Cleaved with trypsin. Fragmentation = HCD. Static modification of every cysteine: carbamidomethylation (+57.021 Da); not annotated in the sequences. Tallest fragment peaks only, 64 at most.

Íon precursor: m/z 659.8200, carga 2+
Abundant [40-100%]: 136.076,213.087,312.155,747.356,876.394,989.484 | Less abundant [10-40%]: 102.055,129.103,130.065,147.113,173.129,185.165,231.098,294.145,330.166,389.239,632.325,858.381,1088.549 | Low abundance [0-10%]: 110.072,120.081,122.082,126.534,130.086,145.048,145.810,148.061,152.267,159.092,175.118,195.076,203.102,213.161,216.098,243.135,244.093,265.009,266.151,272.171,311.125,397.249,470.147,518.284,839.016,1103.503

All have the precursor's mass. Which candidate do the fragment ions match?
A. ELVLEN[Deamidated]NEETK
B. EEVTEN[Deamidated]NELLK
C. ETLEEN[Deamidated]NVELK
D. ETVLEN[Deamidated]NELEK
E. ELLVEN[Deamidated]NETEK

Answer: D, ETVLEN[Deamidated]NELEK.

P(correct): 95%
Fragment ions: [(102.055, "a1"), (129.103, "y1-18"), (130.086, "y1-17"), (147.113, "y1"), (185.165, "internal VL-28"), (203.102, "a2"), (213.087, "b2-18"), (213.161, "internal VL"), (216.098, "internal NE-28"), (231.098, "b2"), (243.135, "internal LE"), (244.093, "internal NE"), (312.155, "b3-18"), (330.166, "b3"), (389.239, "y3"), (518.284, "y4"), (632.325, "y5"), (747.356, "y6"), (858.381, "y7-18"), (876.394, "y7"), (989.484, "y8"), (1088.549, "y9")]